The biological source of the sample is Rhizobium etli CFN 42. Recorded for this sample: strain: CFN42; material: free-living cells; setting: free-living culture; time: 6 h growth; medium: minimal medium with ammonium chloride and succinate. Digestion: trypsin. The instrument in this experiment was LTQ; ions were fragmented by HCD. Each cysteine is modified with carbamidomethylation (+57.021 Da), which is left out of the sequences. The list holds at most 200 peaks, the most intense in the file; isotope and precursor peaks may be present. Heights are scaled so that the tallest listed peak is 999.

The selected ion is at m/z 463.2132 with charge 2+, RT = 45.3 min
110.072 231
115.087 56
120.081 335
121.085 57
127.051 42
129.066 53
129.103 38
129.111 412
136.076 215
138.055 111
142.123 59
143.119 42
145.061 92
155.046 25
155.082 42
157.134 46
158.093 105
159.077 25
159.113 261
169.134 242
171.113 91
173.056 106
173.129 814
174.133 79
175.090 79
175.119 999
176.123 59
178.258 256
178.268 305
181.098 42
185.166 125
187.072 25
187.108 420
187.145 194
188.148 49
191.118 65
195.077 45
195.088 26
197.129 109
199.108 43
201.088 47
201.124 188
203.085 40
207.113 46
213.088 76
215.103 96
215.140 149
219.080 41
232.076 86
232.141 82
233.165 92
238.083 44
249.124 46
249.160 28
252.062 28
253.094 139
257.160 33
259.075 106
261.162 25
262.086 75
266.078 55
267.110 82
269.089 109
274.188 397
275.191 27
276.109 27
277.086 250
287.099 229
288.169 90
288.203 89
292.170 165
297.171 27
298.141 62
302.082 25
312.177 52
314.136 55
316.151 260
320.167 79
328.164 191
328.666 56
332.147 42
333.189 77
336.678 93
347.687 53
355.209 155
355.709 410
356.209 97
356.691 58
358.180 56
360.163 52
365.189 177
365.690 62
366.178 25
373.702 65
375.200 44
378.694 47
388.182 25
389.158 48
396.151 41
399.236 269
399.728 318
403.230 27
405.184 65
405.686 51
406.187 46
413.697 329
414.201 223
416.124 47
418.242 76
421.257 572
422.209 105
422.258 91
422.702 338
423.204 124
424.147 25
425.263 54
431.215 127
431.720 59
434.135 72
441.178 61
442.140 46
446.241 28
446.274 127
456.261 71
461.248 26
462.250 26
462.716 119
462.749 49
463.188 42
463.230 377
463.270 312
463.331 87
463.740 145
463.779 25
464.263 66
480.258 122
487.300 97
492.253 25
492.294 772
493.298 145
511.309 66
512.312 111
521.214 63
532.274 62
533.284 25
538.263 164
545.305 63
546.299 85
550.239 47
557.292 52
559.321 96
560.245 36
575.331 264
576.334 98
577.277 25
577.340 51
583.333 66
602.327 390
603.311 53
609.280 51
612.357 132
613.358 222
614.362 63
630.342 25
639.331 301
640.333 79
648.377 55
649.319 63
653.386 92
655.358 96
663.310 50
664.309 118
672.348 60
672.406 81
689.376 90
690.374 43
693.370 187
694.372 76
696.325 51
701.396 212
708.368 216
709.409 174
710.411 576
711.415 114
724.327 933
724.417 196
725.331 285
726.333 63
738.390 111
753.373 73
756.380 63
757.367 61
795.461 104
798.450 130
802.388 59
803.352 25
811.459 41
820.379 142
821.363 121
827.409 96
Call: DGNM(+15.99)AFVR - firm, 99%
PTMs: oxidation on M4
Chemical formula: C38H60N12O13S
Theoretical neutral mass: 924.4124 Da
Bond coverage: 6 of 7
Protein match: lactoylglutathione lyase (gloA, Q2K914)
Position in protein: 108-115
Measured neutral mass: 924.412 Da
What each peak is: 175.119 = y1, 274.188 = y2, 421.257 = y3, 492.294 = y4, 639.331 = y5, 320.167 = y5++, 753.373 = y6, 173.056 = b2, 287.099 = b3, 434.135 = b4, 158.093 = y1-NH3, 257.160 = y2-NH3, 575.331 = y5-CH4SO, 288.169 = y5-CH4SO++, 689.376 = y6-CH4SO, 155.046 = b2-H2O, 269.089 = b3-H2O, 416.124 = b4-H2O, 145.061 = a2, 431.215 = precursor-CH4SO++, 120.081 = immonium F, 121.085 = immonium F isotope, 176.123 = y1 isotope, 275.191 = y2 isotope, 422.258 = y3 isotope, 431.720 = precursor-CH4SO++ isotope, 493.298 = y4 isotope, 576.334 = y5-CH4SO isotope, 577.340 = y5-CH4SO 2nd isotope, 640.333 = y5 isotope, 690.374 = y6-CH4SO isotope